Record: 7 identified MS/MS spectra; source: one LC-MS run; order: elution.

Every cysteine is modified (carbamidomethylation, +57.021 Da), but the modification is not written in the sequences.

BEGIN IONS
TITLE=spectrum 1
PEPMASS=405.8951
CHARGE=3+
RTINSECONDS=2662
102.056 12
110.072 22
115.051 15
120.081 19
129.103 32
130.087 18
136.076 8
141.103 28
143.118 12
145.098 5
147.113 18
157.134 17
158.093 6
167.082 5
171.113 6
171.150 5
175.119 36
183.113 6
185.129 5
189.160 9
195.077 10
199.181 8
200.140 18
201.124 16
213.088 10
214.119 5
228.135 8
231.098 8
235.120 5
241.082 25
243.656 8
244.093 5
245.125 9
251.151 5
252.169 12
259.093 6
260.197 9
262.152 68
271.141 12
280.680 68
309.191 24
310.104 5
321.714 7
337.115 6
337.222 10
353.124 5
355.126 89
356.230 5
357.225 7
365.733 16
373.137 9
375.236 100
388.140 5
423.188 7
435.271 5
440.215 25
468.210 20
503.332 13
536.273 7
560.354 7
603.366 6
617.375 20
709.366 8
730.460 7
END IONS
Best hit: EENLLK[GG]ISR [99%]
Modifications: a diglycine remnant of ubiquitin on K6
Formula: C51H90N16O18
Mass error: +1.3 ppm
Intensity explained: 51%
Protein match: Ubiquitin-like domain-containing CTD phosphatase 1 (UBLCP1, Q8WVY7)
Stretches of unproven order: none
Assigned peaks:
a(1) 102.056
y(1)-NH3 158.093
y(1) 175.119
internal-IS-H2O 183.113
internal-NL-CO 200.140
internal-IS 201.124
internal-NL 228.135
a(2) 231.098
b(2)-H2O 241.082
internal-EN 244.093
y(2)-NH3 245.125
b(2) 259.093
y(2) 262.152
y(4)++ 309.191
b(3)-H2O 355.126
internal-LK[GG] 356.230
y(3)-H2O 357.225
y(5)++ 365.733
b(3) 373.137
y(3) 375.236
b(4)-H2O 468.210
y(4) 617.375
y(5) 730.460

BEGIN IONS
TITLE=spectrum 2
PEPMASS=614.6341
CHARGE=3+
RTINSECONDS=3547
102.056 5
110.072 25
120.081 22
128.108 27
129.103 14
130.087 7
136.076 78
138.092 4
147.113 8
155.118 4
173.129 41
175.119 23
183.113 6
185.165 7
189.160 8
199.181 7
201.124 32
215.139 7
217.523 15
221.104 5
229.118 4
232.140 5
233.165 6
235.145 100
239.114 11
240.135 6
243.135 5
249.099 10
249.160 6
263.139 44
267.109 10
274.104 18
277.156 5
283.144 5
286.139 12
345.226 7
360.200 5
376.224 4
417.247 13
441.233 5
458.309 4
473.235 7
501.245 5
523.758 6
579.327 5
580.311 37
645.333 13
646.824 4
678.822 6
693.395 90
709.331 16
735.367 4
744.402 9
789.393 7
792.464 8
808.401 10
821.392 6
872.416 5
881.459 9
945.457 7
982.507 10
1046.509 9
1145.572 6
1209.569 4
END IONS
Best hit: VTGDLFYTHVTTM[Oxidation]GQR [99%]
Modifications: oxidation on M13
Formula: C80H124N22O26S
Mass error: +1.5 ppm
Intensity explained: 45%
Protein match: Large neutral amino acids transporter small subunit 3 (SLC43A1, O75387)
Stretches of unproven order: V1-T2, G3-D4, T11-M13, G14-Q15
Assigned peaks:
immonium H 110.072
immonium F 120.081
immonium Y 136.076
a(2) 173.129
y(1) 175.119
b(2)-H2O 183.113
b(2) 201.124
b(3)-H2O 240.135
internal-TGD 274.104
internal-GDL 286.139
y(3) 360.200
y(8)-CH4SO++ 441.233
y(8)++ 473.235
internal-YTHV 501.245
y(9)++ 523.758
y(6)-CH4SO 645.333
y(11)-CH4SO++ 646.824
y(11)++ 678.822
y(6) 709.331
y(12)++ 735.367
y(7)-CH4SO 744.402
y(14)-CH4SO++ 789.393
y(7) 808.401
y(14)++ 821.392
y(8)-CH4SO 881.459
y(8) 945.457
y(9)-CH4SO 982.507
y(9) 1046.509
y(10)-CH4SO 1145.572
y(10) 1209.569

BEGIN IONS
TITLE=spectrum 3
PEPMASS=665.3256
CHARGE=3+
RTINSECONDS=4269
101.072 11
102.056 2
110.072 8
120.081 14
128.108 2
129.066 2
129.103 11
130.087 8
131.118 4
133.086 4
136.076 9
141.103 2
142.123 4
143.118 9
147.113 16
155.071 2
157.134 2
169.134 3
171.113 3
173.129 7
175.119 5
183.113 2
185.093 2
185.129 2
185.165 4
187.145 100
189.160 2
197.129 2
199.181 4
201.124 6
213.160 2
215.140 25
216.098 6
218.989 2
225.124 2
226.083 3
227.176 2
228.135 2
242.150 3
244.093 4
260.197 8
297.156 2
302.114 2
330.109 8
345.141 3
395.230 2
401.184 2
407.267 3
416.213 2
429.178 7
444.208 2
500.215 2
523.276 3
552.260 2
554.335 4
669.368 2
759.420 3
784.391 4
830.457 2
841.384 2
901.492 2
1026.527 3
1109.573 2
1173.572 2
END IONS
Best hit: TIVTNEYM[Oxidation]K[GG]DDFFIK [99%]
Modifications: oxidation on M8 and a diglycine remnant of ubiquitin on K9
Formula: C90H136N20O29S
Mass error: +2.4 ppm
Intensity explained: 68%
Protein match: Phosphatidylinositol transfer protein beta isoform (PITPNB, P48739)
Stretches of unproven order: T1-I2, V3-Y7
Assigned peaks:
immonium E 102.056
immonium F 120.081
y(1)-H2O 129.103
y(1)-NH3 130.087
immonium Y 136.076
y(1) 147.113
internal-VT-CO 173.129
internal-VT-H2O 183.113
internal-IV-CO 185.165
a(2) 187.145
b(2)-H2O 197.129
internal-VT 201.124
internal-IV 213.160
b(2) 215.140
internal-TN 216.098
internal-NE-H2O 226.083
internal-NE 244.093
y(2) 260.197
internal-TNE 345.141
y(3) 407.267
internal-VTNE 444.208
y(4) 554.335
y(5) 669.368
y(6) 784.391
y(7) 1026.527
y(8)-CH4SO 1109.573
y(8) 1173.572

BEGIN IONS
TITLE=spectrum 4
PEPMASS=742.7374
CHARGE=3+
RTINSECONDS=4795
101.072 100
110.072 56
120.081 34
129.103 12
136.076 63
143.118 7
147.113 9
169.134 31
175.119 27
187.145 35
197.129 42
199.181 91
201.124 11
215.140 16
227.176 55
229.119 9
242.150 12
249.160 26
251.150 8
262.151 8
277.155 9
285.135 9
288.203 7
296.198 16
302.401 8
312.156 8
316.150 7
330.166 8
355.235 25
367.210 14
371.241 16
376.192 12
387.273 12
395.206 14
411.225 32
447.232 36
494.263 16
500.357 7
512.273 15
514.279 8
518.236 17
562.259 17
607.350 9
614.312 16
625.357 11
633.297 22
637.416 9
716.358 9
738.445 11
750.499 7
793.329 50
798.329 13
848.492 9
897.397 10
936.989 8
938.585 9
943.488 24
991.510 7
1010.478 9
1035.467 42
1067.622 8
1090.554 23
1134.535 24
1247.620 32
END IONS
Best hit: LLQPVVDTILVK[GG]CADANSR [99%]
Modifications: a diglycine remnant of ubiquitin on K12
Formula: C95H164N28O31S
Mass error: +2.9 ppm
Intensity explained: 51%
Protein match: Mitogen-activated protein kinase kinase kinase 1 (MAP3K1, Q13233)
Stretches of unproven order: P4-I9
Assigned peaks:
immonium Q 101.072
y(1) 175.119
a(2) 199.181
b(2) 227.176
y(2) 262.151
internal-PVV 296.198
internal-DTI-H2O 312.156
internal-VDT 316.150
internal-DTI 330.166
b(3) 355.235
y(3) 376.192
internal-PVVD 411.225
y(4) 447.232
internal-PVVDT 512.273
y(8)++ 518.236
y(5) 562.259
internal-PVVDTI 625.357
y(6) 633.297
y(7) 793.329
b(8)-H2O 848.492
y(17)-H2O++ 991.510
y(8) 1035.467
y(9) 1134.535
y(10) 1247.620

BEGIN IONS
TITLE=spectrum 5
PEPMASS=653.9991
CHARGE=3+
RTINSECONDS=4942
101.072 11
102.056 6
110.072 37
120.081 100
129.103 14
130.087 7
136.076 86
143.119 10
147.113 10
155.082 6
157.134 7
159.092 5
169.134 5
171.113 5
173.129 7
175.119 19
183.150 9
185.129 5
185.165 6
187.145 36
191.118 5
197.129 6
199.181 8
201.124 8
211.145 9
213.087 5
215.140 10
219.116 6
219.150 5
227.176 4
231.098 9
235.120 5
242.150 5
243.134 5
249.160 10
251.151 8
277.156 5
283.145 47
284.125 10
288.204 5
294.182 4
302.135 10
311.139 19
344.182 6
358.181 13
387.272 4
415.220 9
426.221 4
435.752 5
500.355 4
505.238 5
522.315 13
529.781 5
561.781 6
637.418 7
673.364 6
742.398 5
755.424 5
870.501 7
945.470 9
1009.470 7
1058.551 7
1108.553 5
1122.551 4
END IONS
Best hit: FYATEIILGLEHM[Oxidation]HNR [90%]
Modifications: oxidation on M13
Formula: C88H134N24O25S
Mass error: +4.2 ppm
Intensity explained: 62%
Protein match: G protein-coupled receptor kinase 3 (GRK3, P35626)
Stretches of unproven order: F1-Y2, A3-I7, G9-M13, H14-N15
Assigned peaks:
immonium E 102.056
immonium H 110.072
immonium F 120.081
immonium Y 136.076
internal-LG-CO 143.119
internal-LG 171.113
y(1) 175.119
internal-II-CO 199.181
internal-TE-H2O 213.087
internal-EI-CO 215.140
internal-II 227.176
internal-TE 231.098
internal-EI 243.134
a(2) 283.145
internal-ATE-H2O 284.125
internal-ATE 302.135
b(2) 311.139
internal-TEI 344.182
internal-ATEI 415.220
y(3) 426.221
y(8)++ 505.238
y(9)-CH4SO++ 529.781
y(9)++ 561.781
y(8)-CH4SO 945.470
y(8) 1009.470
y(9)-CH4SO 1058.551
y(9) 1122.551

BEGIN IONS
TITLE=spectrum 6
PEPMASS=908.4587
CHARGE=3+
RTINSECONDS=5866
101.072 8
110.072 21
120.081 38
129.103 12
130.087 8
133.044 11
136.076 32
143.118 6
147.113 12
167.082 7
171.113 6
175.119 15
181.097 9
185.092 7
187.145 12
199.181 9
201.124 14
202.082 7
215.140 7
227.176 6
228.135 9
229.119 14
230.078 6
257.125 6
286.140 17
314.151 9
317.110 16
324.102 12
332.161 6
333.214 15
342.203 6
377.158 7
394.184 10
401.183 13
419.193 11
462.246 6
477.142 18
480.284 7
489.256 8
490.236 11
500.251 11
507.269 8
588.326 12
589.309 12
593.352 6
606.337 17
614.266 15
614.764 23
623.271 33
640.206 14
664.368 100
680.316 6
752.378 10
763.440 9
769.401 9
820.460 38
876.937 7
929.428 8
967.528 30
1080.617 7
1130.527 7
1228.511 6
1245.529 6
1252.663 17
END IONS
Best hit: QQHIVYCSNDLLGDLFGVPSFSVK [99%]
Modifications: only the fixed ones
Formula: C123H187N31O37S
Mass error: +4.3 ppm
Intensity explained: 85%
Protein match: E3 ubiquitin-protein ligase Mdm2 (MDM2, Q00987)
Stretches of unproven order: S8-D10, G13-D14, P19-S20, S22-V23
Assigned peaks:
a(1) 101.072
immonium H 110.072
immonium F 120.081
y(1)-H2O 129.103
y(1)-NH3 130.087
immonium C(cam) 133.044
immonium Y 136.076
internal-LG-CO 143.118
y(1) 147.113
internal-PS-H2O 167.082
internal-LG 171.113
internal-PS 185.092
internal-LL-CO 199.181
internal-DL-CO 201.124
internal-SN 202.082
internal-LL 227.176
internal-DL 229.119
internal-ND 230.078
b(2) 257.125
internal-LGD 286.140
internal-PSF-H2O 314.151
internal-SND 317.110
internal-YC 324.102
internal-PSF 332.161
y(3) 333.214
internal-DLL 342.203
b(3)-NH3 377.158
b(3) 394.184
internal-PSFS 419.193
internal-CSND 477.142
y(4) 480.284
b(4)-H2O 489.256
b(4) 507.269
b(5)-H2O 588.326
b(5)-NH3 589.309
b(5) 606.337
b(10)-H2O++ 614.266
b(10)-NH3++ 614.764
b(10)++ 623.271
y(6) 664.368
b(6)-NH3 752.378
y(7) 763.440
b(6) 769.401
y(8) 820.460
b(7) 929.428
y(9) 967.528
y(10) 1080.617
b(10)-NH3 1228.511
b(10) 1245.529
y(12) 1252.663

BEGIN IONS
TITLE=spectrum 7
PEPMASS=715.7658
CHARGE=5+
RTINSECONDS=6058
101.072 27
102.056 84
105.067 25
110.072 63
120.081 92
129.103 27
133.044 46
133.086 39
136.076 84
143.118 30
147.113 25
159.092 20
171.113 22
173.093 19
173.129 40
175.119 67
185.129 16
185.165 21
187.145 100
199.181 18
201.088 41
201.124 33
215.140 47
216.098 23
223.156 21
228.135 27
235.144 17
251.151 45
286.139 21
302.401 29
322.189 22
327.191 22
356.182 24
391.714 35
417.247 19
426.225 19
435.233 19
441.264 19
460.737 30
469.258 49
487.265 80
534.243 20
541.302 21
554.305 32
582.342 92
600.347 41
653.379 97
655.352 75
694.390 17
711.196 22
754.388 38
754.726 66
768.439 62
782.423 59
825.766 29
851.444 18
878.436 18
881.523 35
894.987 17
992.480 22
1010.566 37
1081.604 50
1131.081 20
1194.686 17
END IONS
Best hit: HLAFLAESCATLSQEQHSQELLAELLTHLER [99%]
Modifications: only the fixed ones
Formula: C155H248N44O51S
Mass error: +1.1 ppm
Intensity explained: 72%
Protein match: FAST kinase domain-containing protein 4 (TBRG4, Q969Z0)
Stretches of unproven order: H1-L2, C9-A10, T11-L12, S13-Q16, H17-L21, L29-E30
Assigned peaks:
immonium Q 101.072
immonium E 102.056
immonium H 110.072
immonium F 120.081
immonium C(cam) 133.044
internal-AT 173.093
internal-LS-CO 173.129
y(1) 175.119
internal-LA 185.129
internal-TL-CO 187.145
internal-AE 201.088
internal-LS 201.124
internal-TL 215.140
internal-SQ 216.098
a(2) 223.156
b(2) 251.151
b(3) 322.189
b(6)++ 327.191
b(7)++ 391.714
y(3) 417.247
b(8)-H2O++ 426.225
b(8)++ 435.233
y(7)++ 441.264
b(4) 469.258
y(9)++ 541.302
y(4) 554.305
b(5) 582.342
b(6) 653.379
y(5) 655.352
y(19)+++ 754.388
y(19)+++ 13C 754.726
y(6) 768.439
b(7) 782.423
y(21)+++ 825.766
b(8)-H2O 851.444
y(7) 881.523
y(15)++ 894.987
y(8) 1010.566
y(9) 1081.604
y(19)++ 1131.081
y(10) 1194.686

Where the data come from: Sample organism: Homo sapiens. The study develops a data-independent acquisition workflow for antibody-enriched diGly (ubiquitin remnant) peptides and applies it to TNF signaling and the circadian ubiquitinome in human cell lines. The sample: strain: U2OS; material: cells; treatment: MG132 (proteasome inhibitor); dose: 10 µM; time: 4 h; medium: DMEM with 10% fetal bovine serum; extract: diGly (K-ε-GG) antibody enrichment; fraction: pool P2. Digestion protease: trypsin. Instrument = Q Exactive; fragmentation = HCD.